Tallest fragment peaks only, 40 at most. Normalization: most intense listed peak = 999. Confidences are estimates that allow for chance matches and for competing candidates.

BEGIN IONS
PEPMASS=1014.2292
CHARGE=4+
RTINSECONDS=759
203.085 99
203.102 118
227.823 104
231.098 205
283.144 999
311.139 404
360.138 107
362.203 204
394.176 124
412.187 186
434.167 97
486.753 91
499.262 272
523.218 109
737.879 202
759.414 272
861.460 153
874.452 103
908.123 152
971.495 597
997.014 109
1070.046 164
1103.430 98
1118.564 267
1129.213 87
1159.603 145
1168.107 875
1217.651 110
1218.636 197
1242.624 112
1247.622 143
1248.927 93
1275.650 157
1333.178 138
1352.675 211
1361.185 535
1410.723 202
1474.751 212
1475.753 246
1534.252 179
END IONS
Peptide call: FYTEEGNFDMVGNNTPVFFVRDPMKFPDFIHSQK, 0.90
Modified residues: none
Elemental formula: C187H265N45O53S2
Monoisotopic mass: 4052.8866 Da
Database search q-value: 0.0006
Neutral mass: 4052.888 Da
Labelled peaks: [(203.102, "int TE-CO"), (231.098, "int TE"), (283.144, "a2"), (311.139, "b2"), (360.138, "int TEE"), (362.203, "y3"), (394.176, "b3-H2O"), (412.187, "b3"), (434.167, "int GNFD"), (499.262, "y4"), (523.218, "b4-H2O"), (737.879, "y12++"), (759.414, "y6"), (971.495, "y8"), (1070.046, "y17++"), (1103.430, "b9"), (1118.564, "y9"), (1159.603, "y19-NH3++"), (1168.107, "y19++"), (1218.636, "y20++"), (1275.650, "y21++"), (1352.675, "y23-NH3++"), (1361.185, "y23++"), (1410.723, "y24++"), (1474.751, "y12"), (1475.753, "y12 isotope")]

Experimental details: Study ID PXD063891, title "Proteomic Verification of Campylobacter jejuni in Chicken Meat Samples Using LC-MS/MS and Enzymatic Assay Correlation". The sample: material: bacterial colonies isolated from retail chicken meat; medium: selective agar, microaerobic, 37 °C; extract: whole-cell lysate, in-gel trypsin digest. enzyme=trypsin. The instrument used was Orbitrap Exploris 240.